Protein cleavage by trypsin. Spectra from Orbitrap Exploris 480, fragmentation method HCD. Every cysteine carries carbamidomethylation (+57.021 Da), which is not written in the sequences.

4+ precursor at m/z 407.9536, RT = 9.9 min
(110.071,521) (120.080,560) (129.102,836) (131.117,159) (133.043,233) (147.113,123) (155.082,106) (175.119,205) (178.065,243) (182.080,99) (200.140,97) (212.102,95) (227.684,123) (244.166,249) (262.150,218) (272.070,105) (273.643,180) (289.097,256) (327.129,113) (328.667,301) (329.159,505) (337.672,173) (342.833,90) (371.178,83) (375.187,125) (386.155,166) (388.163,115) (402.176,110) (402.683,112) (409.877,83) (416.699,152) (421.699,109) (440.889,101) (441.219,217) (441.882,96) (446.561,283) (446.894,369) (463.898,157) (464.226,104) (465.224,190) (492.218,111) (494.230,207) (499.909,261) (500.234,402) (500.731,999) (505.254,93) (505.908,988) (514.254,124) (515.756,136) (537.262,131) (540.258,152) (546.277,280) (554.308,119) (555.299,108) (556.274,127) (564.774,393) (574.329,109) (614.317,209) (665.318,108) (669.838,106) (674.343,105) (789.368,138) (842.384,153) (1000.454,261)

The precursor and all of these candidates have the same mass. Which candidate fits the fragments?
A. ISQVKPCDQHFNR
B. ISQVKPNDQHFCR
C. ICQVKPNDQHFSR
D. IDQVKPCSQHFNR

Candidate C.

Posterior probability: 99%
Labelled peaks: 500.731 = y8^2+; 505.908 = y12^3+; 120.080 = Imm-F; 110.071 = Imm-H; 329.159 = y5-NH3^2+; 564.774 = y9^2+; 328.667 = y5-H2O^2+; 546.277 = y4; 1000.454 = y8; 289.097 = CQ internal; 133.043 = Imm-C(cam); 262.150 = y2; 614.317 = y10^2+; 175.119 = y1; 273.643 = y4^2+; 337.672 = y5^2+; 789.368 = y6; 556.274 = y9-NH3^2+; 388.163 = CQV internal; 327.129 = PND internal; 492.218 = y8-NH3^2+; 402.176 = b3; 669.838 = y11-NH3^2+; 674.343 = y5; 212.102 = PN internal; 409.877 = y10^3+